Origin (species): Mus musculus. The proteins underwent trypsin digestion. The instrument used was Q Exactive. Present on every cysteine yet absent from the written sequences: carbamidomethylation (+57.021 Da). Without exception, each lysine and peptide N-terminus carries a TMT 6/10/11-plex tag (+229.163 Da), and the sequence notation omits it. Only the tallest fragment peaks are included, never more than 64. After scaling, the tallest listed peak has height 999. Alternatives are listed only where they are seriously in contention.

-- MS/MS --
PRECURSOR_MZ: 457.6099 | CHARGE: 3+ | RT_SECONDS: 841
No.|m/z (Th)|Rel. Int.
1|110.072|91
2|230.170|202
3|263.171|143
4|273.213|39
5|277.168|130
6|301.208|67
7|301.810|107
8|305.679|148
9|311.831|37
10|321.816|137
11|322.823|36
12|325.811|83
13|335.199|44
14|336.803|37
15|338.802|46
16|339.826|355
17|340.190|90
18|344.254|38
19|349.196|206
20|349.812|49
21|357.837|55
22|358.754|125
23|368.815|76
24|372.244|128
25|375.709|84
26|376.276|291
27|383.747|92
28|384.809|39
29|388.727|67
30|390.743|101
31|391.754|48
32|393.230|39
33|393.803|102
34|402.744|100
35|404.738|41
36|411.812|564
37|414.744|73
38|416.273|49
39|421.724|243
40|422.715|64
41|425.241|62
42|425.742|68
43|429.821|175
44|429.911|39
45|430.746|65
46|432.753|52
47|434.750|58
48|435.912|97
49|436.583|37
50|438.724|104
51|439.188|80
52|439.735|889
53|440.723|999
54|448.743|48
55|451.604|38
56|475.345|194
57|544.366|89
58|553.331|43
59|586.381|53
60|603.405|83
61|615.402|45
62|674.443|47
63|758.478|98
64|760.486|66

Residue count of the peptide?
Number of residues: 9.

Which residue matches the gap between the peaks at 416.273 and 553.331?
For a gap of 137.058, the match is histidine (H), with residue mass 137.059.

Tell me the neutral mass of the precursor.
(m/z − 1.00728) × 3 = 1369.808 Da.

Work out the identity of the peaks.
376.276 [y1], 475.345 [y2], 603.405 [y3], 674.443 [y4], 416.273 [b2], 553.331 [b3], 277.168 [b3^2+], 305.679 [b4^2+], 349.196 [b5^2+], 448.743 [b7^2+], 586.381 [y3-NH3], 340.190 [b5-H2O^2+], 375.709 [b6-H2O^2+], 439.735 [b7-H2O^2+], 451.604 [parent-H2O^3+], 110.072 [imm H], 230.170 [tag ion]

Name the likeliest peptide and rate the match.
VSHGSAQVK
Match confidence: 0.99
Lower-ranked matches: n/a

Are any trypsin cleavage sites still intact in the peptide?
Missed sites: 0.